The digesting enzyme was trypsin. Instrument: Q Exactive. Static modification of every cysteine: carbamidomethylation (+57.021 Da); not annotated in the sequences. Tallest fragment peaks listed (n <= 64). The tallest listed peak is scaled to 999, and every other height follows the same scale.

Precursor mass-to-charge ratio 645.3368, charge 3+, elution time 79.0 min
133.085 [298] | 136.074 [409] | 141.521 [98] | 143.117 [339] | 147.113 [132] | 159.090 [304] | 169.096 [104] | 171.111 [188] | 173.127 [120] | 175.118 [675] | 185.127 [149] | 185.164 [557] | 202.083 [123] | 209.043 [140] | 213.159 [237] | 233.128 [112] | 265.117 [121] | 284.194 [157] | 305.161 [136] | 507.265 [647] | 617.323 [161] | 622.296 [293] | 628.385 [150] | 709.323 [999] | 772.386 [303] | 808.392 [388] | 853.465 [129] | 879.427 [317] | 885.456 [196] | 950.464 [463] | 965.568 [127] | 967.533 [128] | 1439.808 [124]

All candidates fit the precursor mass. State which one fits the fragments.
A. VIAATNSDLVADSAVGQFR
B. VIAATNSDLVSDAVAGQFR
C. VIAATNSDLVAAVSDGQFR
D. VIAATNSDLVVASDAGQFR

VIAATNSDLVAAVSDGQFR (C).

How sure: 99%
Labelled peaks:
ion	m/z
internal VA-28	143.12
internal VA	171.11
y1	175.12
internal IA	185.13
a2	185.16
internal NS	202.08
b2	213.16
b3	284.19
y2-17	305.16
y4	507.27
y5	622.30
y6	709.32
b8	772.39
y7	808.39
y8	879.43
b9	885.46
y9	950.46